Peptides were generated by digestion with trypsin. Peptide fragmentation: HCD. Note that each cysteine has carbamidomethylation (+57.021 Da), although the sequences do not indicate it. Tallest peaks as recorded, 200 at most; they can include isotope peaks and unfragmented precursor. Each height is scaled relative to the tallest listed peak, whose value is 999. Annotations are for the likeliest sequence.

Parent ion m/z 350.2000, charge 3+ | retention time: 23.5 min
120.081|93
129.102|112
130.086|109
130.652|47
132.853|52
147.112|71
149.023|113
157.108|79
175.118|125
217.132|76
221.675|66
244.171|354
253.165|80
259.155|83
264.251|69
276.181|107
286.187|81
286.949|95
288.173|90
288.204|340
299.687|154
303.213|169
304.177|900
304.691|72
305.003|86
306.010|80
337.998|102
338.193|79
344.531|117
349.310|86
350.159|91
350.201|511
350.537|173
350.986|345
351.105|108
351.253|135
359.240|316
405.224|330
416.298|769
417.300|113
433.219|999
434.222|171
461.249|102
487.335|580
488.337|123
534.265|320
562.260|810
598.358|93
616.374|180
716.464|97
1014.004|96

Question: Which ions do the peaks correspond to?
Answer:
* 147.112 = y1 +K
* 303.213 = y2 +R
* 416.298 = y3 +L
* 487.335 = y4 +A
* 244.171 = y4^2
* 616.374 = y5 +E
* 304.177 = b2 +RF
* 433.219 = b3 +E
* 562.260 = b4 +E
* 129.102 = y1-H2O
* 130.086 = y1-NH3
* 286.187 = y2-NH3
* 299.687 = y5-H2O^2
* 276.181 = a2
* 405.224 = a3
* 534.265 = a4
* 350.201 = p^3
* 120.081 = immonium F
* 350.537 = p^3 isotope
* 417.300 = y3 isotope
* 434.222 = b3 isotope
* 488.337 = y4 isotope

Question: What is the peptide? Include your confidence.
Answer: RFEEALRK (99%)